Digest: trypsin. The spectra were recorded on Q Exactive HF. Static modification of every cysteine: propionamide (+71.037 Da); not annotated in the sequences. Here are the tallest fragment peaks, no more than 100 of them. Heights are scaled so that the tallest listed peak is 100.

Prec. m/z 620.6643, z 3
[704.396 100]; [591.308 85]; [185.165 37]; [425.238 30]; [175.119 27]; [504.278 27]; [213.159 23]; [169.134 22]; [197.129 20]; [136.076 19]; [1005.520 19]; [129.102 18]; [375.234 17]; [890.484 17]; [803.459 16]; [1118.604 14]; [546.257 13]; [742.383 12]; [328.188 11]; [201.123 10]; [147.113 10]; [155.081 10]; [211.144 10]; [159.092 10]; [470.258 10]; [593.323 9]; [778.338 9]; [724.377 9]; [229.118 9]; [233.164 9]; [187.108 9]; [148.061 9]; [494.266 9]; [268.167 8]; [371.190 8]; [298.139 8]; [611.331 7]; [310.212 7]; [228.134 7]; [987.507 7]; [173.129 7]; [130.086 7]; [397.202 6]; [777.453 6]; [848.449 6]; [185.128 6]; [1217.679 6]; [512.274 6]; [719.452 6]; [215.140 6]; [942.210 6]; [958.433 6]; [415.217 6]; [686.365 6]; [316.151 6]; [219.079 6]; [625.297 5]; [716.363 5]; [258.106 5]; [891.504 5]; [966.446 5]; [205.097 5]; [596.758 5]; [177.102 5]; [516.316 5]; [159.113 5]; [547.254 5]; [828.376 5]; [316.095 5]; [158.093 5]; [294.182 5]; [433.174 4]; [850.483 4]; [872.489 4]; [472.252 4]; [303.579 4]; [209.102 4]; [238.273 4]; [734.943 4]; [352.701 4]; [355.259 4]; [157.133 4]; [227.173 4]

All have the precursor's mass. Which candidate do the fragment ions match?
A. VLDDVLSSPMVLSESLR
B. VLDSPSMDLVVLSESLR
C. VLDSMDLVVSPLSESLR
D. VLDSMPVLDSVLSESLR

Option D, VLDSMPVLDSVLSESLR. In terms of matched b and y ions, the counts are 10 for A, 11 for B, 10 for C and 16 for D.

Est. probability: 99%
Assignments: 175.119 y1, 375.234 y3, 504.278 y4, 591.308 y5, 704.396 y6, 352.701 y6 2+, 803.459 y7, 890.484 y8, 1005.520 y9, 1118.604 y10, 1217.679 y11, 213.159 b2, 328.188 b3, 415.217 b4, 546.257 b5, 742.383 b7, 158.093 y1-NH3, 872.489 y8-H2O, 987.507 y9-H2O, 494.266 y9-H2O 2+, 397.202 b4-H2O, 625.297 b6-H2O, 724.377 b7-H2O, 185.165 a2, 159.113 internal SV-CO, 169.134 internal PV-CO, 173.129 internal LS-CO, 187.108 internal SV, 197.129 internal PV, 201.123 internal LS, 219.079 internal SM, 229.118 internal LD, 298.139 internal LDS-H2O, 310.212 internal PVL, 316.151 internal LDS, 425.238 internal PVLD, 512.274 internal PVLDS